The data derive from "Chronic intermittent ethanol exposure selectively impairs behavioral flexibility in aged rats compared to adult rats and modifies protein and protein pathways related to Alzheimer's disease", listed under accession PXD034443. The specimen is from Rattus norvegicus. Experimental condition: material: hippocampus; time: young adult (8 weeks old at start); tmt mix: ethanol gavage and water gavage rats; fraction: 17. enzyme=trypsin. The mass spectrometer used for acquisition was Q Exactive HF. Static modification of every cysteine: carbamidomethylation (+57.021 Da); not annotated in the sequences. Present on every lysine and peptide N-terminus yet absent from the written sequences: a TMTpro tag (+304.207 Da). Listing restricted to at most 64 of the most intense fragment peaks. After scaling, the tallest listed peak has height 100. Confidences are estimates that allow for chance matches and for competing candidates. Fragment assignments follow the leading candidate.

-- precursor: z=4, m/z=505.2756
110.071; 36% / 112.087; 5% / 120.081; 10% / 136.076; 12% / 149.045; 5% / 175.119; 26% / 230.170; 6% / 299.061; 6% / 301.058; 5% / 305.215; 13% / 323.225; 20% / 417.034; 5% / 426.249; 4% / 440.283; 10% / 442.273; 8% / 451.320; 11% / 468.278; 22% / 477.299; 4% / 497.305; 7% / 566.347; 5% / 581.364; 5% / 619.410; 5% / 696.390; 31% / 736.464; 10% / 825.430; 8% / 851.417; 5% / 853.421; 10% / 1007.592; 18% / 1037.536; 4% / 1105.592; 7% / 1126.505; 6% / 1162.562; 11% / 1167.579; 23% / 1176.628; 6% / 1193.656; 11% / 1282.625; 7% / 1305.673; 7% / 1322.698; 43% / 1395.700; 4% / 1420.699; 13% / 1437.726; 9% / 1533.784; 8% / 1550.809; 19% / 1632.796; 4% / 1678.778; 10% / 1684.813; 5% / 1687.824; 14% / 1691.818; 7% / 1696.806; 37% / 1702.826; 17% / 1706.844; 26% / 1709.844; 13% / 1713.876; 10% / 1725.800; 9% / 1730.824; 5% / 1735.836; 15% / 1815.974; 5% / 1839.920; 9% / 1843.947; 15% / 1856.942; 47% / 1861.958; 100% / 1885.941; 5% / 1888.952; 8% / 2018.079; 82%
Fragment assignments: 175.119 (y1); 736.464 (y3); 426.249 (y4++); 1007.592 (y5); 1193.656 (y7); 1322.698 (y8); 1437.726 (y9); 1550.809 (y10); 468.278 (b1); 581.364 (b2); 696.390 (b3); 825.430 (b4); 1282.625 (b8); 1105.592 (y6-NH3); 1176.628 (y7-NH3); 1305.673 (y8-NH3); 1420.699 (y9-NH3); 1533.784 (y10-NH3); 440.283 (a1); 2018.079 (precursor); 112.087 (imm(R-NH3)); 136.076 (imm(Y)); 305.215 (whole tag)
Proposed peptides:
  YLDEADRDKER: near certain
PTMs: only the fixed ones
Elemental formula: C74[13C]14H142N20[15N]4O29
Monoisotopic mass: 2017.0726 Da
Precursor mass error: +0.4 ppm
Explained intensity: 40%
Bonds covered: 8 of 10
Species: Rattus norvegicus